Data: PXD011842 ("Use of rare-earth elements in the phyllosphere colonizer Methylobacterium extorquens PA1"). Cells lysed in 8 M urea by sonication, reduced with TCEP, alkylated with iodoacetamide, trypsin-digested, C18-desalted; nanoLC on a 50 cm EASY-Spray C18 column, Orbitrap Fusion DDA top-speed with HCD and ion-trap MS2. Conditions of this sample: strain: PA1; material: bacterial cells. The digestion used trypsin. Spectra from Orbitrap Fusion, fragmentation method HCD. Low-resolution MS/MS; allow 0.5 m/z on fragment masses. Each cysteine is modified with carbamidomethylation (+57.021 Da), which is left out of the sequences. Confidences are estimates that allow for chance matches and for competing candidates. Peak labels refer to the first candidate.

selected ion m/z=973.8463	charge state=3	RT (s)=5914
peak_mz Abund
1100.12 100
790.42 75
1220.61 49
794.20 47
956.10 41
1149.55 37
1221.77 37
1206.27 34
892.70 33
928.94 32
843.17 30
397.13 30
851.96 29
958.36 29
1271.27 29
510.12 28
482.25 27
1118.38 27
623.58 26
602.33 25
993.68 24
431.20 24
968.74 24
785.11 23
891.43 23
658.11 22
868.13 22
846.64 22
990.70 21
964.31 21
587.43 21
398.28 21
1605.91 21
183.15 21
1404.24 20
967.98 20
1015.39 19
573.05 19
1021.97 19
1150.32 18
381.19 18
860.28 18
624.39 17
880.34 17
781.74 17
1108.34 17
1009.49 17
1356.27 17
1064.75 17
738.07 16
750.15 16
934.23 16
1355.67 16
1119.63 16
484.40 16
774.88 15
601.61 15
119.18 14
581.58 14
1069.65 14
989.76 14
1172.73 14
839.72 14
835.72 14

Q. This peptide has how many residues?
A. Peptide length = 28 residues.

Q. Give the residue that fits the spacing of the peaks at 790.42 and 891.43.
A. The spacing of 101.01 matches threonine (T), whose residue mass is 101.05.

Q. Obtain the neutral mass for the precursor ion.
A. It comes to 2918.517 Da, via (m/z − 1.00728) × 3.

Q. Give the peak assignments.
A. 431.20 [y4] | 790.42 [y7 +PFD] | 891.43 [y8 +T] | 1220.61 [y11 +TDL] | 774.88 [y14++ +SQI] | 1605.91 [y15 +G] | 860.28 [y16++ +I] | 928.94 [y17++ +H] | 964.31 [y18++ +A] | 1021.97 [y19++ +D] | 1149.55 [y22++ +VGV] | 1355.67 [y26++] | 381.19 [b4] | 510.12 [b5 +E] | 623.58 [b6 +I] | 993.68 [b10] | 1064.75 [b11 +A] | 601.61 [b12++ +H] | 658.11 [b13++ +I] | 794.20 [b16++ +GSQ] | 958.36 [b19++ +ITD] | 1015.39 [b20++ +L] | 785.11 [b16-H2O++] | 183.15 [a2] | 967.98 [precursor-H2O+++] | 1221.77 [y11 M+1]

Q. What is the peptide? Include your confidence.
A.
#1 LPGLEIVGVDAHIGSQITDLTPFDNAAR	confident, 99%

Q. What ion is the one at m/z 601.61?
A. Ion b12++ is the peak at m/z 601.61: the first 12 residues (LPGLEIVGVDAH), charge 2+.